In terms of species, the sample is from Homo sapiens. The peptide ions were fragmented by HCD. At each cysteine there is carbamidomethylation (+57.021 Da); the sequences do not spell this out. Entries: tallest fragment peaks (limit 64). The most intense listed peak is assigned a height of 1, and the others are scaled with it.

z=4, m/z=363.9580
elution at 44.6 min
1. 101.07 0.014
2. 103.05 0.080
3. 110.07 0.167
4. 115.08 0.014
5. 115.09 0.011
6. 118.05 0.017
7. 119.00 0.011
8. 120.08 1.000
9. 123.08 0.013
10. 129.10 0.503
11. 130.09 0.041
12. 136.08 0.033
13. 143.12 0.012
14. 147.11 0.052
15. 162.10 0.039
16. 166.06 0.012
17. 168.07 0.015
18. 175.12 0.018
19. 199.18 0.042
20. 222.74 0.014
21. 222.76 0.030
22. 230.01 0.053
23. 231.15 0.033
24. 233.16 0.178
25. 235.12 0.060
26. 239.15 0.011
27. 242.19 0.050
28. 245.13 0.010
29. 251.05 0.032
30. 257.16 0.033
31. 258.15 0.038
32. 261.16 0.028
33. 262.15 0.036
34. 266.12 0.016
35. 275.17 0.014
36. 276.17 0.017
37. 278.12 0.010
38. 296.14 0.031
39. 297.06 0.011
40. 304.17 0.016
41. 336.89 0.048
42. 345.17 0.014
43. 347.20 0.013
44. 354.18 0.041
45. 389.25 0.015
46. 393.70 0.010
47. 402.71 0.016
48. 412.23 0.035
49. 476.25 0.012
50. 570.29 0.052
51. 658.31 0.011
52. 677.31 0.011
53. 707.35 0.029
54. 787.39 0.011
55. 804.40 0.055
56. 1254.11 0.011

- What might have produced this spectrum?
  FILKFPHSAHQK
Certainty: high

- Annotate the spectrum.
  immonium Q = 101.07, immonium H = 110.07, immonium F = 120.08, y1-H2O = 129.10, y1-NH3 = 130.09, y1 = 147.11, a2 = 233.16, internal PH = 235.12, internal LK = 242.19, internal FP = 245.13, y2-H2O = 257.16, y2-NH3 = 258.15, b2 = 261.16, internal HQ = 266.12, y2 = 275.17, internal KF = 276.17, internal HSA-H2O = 278.12, internal HSA = 296.14, y6-H2O++ = 345.17, y6++ = 354.18, internal LKF = 389.25, y7-H2O++ = 393.70, y7++ = 402.71, y3 = 412.23, y8++ = 476.25, y5 = 570.29, internal PHSAHQ = 658.31, y6 = 707.35, y7-NH3 = 787.39, y7 = 804.40